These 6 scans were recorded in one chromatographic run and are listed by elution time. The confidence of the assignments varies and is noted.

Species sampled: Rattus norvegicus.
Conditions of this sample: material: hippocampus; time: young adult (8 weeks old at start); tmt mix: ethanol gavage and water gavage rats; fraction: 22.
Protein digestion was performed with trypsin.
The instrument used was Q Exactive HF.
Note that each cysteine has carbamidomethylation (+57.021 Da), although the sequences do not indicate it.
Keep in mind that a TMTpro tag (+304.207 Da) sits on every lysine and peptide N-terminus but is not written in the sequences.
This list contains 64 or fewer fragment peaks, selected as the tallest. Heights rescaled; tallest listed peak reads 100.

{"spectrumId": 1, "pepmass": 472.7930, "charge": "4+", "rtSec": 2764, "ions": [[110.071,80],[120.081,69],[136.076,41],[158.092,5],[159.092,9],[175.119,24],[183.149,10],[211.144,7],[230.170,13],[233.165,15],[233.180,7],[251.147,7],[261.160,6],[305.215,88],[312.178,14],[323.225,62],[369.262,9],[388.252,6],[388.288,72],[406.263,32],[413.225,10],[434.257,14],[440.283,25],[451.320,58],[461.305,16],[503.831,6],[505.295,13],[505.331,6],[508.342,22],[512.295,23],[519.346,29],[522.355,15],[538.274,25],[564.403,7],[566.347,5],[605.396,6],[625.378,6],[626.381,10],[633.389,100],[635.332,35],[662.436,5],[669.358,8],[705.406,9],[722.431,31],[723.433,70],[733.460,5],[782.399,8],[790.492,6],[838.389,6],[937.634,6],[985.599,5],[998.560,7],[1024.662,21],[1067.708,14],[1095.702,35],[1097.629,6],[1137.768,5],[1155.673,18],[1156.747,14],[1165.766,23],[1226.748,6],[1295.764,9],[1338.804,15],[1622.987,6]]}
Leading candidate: KLSSAMS[-18.0106]AAK [0.35]
Annotation:
305.215,cleaved tag
369.262,b1 2+
451.320,y1
503.831,b4-H2O 2+
505.331,y2-NH3
522.355,y2
937.634,b3
1024.662,b4
1067.708,a5
1095.702,b5
1226.748,b6
1295.764,b7

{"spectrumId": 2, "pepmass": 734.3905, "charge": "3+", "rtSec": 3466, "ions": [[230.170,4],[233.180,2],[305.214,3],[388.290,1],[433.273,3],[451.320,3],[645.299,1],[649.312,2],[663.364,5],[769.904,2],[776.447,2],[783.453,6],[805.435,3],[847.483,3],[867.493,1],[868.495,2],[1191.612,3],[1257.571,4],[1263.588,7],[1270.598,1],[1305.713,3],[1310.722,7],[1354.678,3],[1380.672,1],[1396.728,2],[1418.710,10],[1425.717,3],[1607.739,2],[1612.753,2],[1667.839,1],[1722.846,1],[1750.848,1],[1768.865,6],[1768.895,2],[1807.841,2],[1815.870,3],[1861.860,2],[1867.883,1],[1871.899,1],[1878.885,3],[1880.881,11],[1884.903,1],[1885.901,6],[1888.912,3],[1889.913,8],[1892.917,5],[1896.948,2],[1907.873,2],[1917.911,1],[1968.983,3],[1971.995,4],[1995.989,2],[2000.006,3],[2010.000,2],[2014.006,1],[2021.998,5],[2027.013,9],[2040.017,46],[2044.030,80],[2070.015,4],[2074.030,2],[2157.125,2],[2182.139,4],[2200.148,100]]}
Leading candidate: QTEIAYGTLDSGSTK plus a sodium ion in place of a proton (+21.982 Da), site not determined [0.40]
Annotation:
305.214,cleaved tag
433.273,b1
451.320,y1
663.364,b3
769.904,y12 2+
776.447,b4
783.453,y5
847.483,b5
1191.612,y9
1354.678,y10
1418.710,b10
1425.717,y11
1667.839,y13
1722.846,a14
1750.848,b14
1768.895,y14

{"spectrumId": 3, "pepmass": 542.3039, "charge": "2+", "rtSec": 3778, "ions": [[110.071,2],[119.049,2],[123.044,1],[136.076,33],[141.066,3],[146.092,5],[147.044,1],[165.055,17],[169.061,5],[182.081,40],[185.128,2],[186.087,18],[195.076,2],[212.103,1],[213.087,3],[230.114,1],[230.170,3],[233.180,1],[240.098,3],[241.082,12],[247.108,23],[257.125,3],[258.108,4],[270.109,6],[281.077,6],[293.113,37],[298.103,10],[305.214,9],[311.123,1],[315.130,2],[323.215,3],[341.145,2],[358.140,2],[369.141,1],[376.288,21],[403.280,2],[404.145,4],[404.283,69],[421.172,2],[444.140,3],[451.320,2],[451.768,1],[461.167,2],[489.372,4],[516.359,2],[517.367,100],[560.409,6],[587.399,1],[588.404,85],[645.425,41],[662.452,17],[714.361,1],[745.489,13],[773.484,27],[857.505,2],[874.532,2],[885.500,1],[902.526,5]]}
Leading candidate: VLAGQEY [0.99]
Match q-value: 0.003
Protein match: Calcium/calmodulin-dependent protein kinase type II subunit alpha (Camk2a, P11275)
Cleavage: one end was not made by the enzyme
Residues the ladder does not order: none
Annotation:
136.076,immonium Y
182.081,y1
185.128,int LA
186.087,int GQ
230.114,int QE-CO
240.098,int QE-H2O
257.125,int AGQ
258.108,int QE
293.113,y2-H2O
305.214,cleaved tag
311.123,y2
315.130,int GQE
376.288,a1
404.283,b1
421.172,y3-H2O
489.372,a2
517.367,b2
560.409,a3
588.404,b3
645.425,b4
745.489,a5
773.484,b5
874.532,a6
885.500,b6-NH3
902.526,b6

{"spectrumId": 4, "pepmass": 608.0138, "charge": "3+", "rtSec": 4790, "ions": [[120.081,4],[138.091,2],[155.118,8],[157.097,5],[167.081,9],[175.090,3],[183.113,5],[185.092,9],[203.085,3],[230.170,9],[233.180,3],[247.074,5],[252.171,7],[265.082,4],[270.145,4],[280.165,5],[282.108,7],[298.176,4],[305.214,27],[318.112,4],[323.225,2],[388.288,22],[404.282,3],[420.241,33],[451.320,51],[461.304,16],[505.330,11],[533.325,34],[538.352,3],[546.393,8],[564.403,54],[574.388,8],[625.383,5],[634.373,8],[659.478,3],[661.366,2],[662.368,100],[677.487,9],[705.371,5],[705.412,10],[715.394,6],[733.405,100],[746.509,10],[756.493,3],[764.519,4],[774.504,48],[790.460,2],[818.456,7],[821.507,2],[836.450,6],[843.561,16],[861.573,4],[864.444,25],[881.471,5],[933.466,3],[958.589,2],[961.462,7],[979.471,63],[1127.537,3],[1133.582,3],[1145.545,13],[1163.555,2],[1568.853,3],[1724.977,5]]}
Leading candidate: DIEAMDPS[-18.0106]ILK [0.60] / DIEAMD[-18.0106]PSILK [0.20]
Same sequence; the site is what is uncertain.
Annotation for the first candidate:
155.118,int S[-18.0106]I-CO
167.081,int PS[-18.0106]
175.090,int AM-CO
183.113,int S[-18.0106]I
203.085,int AM
247.074,int MD
280.165,int PS[-18.0106]I
282.108,int DPS[-18.0106]
305.214,cleaved tag
318.112,int AMD
420.241,b1
451.320,y1
505.330,a2
533.325,b2
546.393,y2-H2O
564.403,y2
634.373,a3
659.478,y3-H2O
662.368,b3
677.487,y3
705.412,a4
715.394,b4-H2O
733.405,b4
746.509,y4
836.450,a5
843.561,y5
864.444,b5
958.589,y6
961.462,b6-H2O
979.471,b6
1127.537,b8-H2O
1145.545,b8

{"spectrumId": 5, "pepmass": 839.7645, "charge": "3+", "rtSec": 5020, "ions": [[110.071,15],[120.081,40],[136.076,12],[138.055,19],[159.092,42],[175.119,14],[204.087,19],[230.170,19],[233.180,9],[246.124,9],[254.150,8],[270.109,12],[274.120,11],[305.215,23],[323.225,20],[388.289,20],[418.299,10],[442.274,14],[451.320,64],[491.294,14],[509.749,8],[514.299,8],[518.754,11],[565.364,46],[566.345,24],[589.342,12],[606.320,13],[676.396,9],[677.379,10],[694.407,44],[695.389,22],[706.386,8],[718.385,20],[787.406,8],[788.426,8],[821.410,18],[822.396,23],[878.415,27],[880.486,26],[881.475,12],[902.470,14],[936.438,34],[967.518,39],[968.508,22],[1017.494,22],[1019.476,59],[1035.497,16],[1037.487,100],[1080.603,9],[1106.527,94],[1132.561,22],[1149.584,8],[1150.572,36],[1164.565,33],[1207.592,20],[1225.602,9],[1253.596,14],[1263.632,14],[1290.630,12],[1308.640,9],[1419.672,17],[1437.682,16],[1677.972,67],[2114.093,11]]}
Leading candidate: WN[+0.9840]TDNTLGTEISWENK [0.60] / WNTDN[+0.9840]TLGTEISWENK [0.35]
Same sequence; the site is what is uncertain.
Protein match: Non-selective voltage-gated ion channel VDAC3 (Vdac3, Q9R1Z0)
Annotation for the first candidate:
159.092,immonium W
246.124,int SW-CO
274.120,int SW
305.215,cleaved tag
451.320,y1
491.294,b1
565.364,y2
606.320,b2
676.396,y3-H2O
677.379,y3-NH3
694.407,y3
822.396,b4
880.486,y4
936.438,b5
967.518,y5
1019.476,b6-H2O
1037.487,b6
1080.603,y6
1132.561,b7-H2O
1150.572,b7
1207.592,b8
1290.630,b9-H2O
1308.640,b9
1419.672,b10-H2O
1437.682,b10

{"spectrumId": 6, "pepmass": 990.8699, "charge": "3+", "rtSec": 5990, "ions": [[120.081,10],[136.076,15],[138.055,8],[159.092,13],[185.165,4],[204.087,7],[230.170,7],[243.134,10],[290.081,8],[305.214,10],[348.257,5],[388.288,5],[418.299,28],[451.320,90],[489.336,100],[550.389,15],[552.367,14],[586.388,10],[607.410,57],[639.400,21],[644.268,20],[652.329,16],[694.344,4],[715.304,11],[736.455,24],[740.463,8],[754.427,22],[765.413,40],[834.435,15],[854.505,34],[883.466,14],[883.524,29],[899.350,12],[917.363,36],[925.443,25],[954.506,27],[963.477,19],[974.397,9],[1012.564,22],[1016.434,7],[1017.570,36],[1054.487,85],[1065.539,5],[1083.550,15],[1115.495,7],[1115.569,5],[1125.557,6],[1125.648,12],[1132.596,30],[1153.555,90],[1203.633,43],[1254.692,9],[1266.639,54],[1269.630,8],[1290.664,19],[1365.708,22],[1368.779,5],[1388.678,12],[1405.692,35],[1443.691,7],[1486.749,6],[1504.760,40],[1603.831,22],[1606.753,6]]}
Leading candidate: IAPPGNYDASDVVLELEFEGVK [0.99]
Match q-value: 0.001
Protein match: V-type proton ATPase catalytic subunit A (Atp6v1a, A0A1W2Q641)
Cleavage: one end was not made by the enzyme
Residues the ladder does not order: P4-G5
Annotation:
120.081,immonium F
136.076,immonium Y
243.134,int LE
305.214,cleaved tag
418.299,b1
451.320,y1
489.336,b2
550.389,y2
586.388,b3
607.410,y3
644.268,int PPGNYD
736.455,y4
740.463,b5
854.505,b6
883.524,y5
1012.564,y6
1017.570,b7
1115.569,b8-NH3
1125.648,y7
1132.596,b8
1203.633,b9
1254.692,y8
1290.664,b10
1388.678,b11-NH3
1405.692,b11
1486.749,b12-H2O
1504.760,b12
1603.831,b13